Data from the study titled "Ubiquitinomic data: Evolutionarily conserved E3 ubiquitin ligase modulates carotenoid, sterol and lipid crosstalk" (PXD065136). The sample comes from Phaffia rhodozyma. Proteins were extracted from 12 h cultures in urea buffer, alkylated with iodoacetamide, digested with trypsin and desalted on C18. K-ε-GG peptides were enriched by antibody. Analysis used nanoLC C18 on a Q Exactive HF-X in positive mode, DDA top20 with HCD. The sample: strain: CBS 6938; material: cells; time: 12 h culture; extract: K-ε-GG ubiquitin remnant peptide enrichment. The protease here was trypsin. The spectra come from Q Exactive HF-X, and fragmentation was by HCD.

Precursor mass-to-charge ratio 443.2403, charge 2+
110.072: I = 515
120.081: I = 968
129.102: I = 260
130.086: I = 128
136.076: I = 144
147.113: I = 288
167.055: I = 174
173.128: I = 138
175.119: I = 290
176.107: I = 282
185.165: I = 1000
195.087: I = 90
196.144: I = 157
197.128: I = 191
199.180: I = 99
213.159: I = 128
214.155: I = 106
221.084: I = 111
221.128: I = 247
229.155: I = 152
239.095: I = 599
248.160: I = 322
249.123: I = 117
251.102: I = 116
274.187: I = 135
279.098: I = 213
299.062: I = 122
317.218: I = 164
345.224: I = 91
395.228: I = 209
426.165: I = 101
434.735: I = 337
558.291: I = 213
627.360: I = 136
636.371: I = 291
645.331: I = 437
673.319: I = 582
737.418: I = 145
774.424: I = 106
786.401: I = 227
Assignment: VIDYFTK
Match confidence: high
Modifications: none; Calculated mass: 884.4644 Da; Precursor error: +1.9 ppm; Share of listed intensity explained: 52%; Bond coverage: 6 of 6; Observed mass: 884.466 Da
Ions assigned: 120.081 = immonium F, 129.102 = y1-H2O, 130.086 = y1-NH3, 136.076 = immonium Y, 147.113 = y1, 185.165 = a2, 213.159 = b2, 221.128 = int. FT-CO, 248.160 = y2, 249.123 = int. FT, 251.102 = int. DY-CO, 279.098 = int. DY, 395.228 = y3, 426.165 = int. DYF, 558.291 = y4, 673.319 = y5, 786.401 = y6